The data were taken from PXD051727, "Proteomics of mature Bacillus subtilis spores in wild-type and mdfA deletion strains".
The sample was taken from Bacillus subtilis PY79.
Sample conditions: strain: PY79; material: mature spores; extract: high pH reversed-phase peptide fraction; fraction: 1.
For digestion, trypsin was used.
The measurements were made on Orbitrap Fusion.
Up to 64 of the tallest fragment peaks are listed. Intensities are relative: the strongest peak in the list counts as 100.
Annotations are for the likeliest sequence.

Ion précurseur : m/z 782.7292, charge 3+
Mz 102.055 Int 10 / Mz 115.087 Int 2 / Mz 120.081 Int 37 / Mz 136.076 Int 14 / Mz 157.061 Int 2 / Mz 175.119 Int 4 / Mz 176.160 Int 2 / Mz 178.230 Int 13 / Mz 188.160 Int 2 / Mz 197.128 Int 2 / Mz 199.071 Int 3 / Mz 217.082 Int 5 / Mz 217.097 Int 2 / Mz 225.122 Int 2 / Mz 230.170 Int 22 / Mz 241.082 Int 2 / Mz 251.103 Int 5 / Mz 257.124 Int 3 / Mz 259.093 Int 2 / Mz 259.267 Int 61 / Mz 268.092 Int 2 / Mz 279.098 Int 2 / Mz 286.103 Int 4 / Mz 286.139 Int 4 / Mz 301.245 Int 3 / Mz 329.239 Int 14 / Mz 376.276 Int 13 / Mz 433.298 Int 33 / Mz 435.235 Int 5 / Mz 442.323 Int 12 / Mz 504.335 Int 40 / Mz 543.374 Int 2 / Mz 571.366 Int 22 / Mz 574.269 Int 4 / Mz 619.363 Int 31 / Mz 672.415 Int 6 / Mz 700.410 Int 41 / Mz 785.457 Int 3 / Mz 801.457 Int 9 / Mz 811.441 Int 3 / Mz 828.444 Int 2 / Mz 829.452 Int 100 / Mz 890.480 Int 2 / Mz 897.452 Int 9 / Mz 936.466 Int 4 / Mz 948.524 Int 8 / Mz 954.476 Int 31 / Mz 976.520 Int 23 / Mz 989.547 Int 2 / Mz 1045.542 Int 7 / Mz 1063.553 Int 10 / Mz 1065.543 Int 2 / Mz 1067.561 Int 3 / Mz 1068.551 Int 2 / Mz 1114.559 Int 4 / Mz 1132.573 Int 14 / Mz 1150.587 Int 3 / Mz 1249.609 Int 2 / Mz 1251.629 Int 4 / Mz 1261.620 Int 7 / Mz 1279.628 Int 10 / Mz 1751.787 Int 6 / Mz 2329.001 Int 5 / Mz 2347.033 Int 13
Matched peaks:
m/z 376.276: y1+ +K(tmt)
m/z 433.298: y2+ +G
m/z 504.335: y3+ +A
m/z 619.363: y4+ +N(deam)
m/z 897.452: y6+ +DY
m/z 954.476: y7+ +G
m/z 1067.561: y8+ +L
m/z 329.239: b1+ +(tmt)-V
m/z 442.323: b2+ +L
m/z 571.366: b3+ +E
m/z 700.410: b4+ +E
m/z 829.452: b5+ +E
m/z 976.520: b6+ +F
m/z 1063.553: b7+ +S
m/z 1150.587: b8+ +S
m/z 1279.628: b9+ +E
m/z 936.466: y7-H2O+
m/z 811.441: b5-H2O+
m/z 1045.542: b7-H2O+
m/z 1132.573: b8-H2O+
m/z 1261.620: b9-H2O+
m/z 301.245: a1+
m/z 543.374: a3+
m/z 672.415: a4+
m/z 801.457: a5+
m/z 948.524: a6+
m/z 1251.629: a9+
m/z 199.071: int SE-H2O
m/z 217.082: int SE
m/z 241.082: int EE-H2O
m/z 251.103: int DY-CO
m/z 259.093: int EE
m/z 279.098: int DY
m/z 286.139: int LGD
m/z 102.055: imm. E
m/z 120.081: imm. F
m/z 136.076: imm. Y
m/z 230.170: whole tag
Proposed peptide: (tmt)-VLEEEFSSELGDYN(deam)AGK(tmt), 0.99
PTMs: a TMT 6/10/11-plex tag on the N-terminus, deamidation on N14 and a TMT 6/10/11-plex tag on K17 | Formula: C98[13C]8H162N20[15N]2O37 | Theoretical neutral mass: 2345.1680 Da | Error: -1.0 ppm | Bonds covered: 15 of 16 | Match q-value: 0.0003 | Species: Bacillus subtilis | Observed mass: 2345.166 Da | Residues the ladder does not order: D12-Y13